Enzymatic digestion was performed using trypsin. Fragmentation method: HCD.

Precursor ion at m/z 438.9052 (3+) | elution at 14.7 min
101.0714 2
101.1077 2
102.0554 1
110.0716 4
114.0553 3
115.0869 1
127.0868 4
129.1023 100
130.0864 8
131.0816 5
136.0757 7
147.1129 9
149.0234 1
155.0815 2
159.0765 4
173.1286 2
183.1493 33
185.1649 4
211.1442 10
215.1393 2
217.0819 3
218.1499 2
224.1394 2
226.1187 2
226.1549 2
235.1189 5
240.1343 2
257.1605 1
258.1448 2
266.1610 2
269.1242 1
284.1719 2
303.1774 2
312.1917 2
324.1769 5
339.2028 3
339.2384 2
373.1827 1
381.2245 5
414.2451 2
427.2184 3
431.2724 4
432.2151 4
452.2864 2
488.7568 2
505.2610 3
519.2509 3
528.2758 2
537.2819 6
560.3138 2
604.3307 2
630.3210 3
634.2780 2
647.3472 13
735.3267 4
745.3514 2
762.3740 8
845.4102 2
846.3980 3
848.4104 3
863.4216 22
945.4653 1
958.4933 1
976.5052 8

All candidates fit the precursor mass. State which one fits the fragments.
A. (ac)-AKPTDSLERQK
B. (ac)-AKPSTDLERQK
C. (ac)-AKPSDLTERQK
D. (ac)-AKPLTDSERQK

The answer is D. b and y ions matched: 8 for A, 8 for B, 8 for C and 14 for D.

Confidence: confident
Marked peaks:
  101.0714 Imm-Q
  101.1077 Imm-K
  102.0554 Imm-E
  114.0553 b_1
  129.1023 y_1-18
  130.0864 y_1-17
  147.1129 y_1
  224.1394 b_2-18
  257.1605 y_2-18
  258.1448 y_2-17
  312.1917 PLT internal
  324.1769 y_5^2
  339.2028 b_3
  339.2384 KPL internal
  373.1827 SER internal
  414.2451 y_3-17
  427.2184 PLTD internal
  431.2724 y_3
  432.2151 y_7^2
  452.2864 b_4
  488.7568 y_8^2
  528.2758 y_9-18^2
  537.2819 y_9^2
  560.3138 y_4
  630.3210 y_5-17
  647.3472 y_5
  745.3514 y_6-17
  762.3740 y_6
  845.4102 y_7-18
  846.3980 y_7-17
  863.4216 y_7
  958.4933 y_8-18
  976.5052 y_8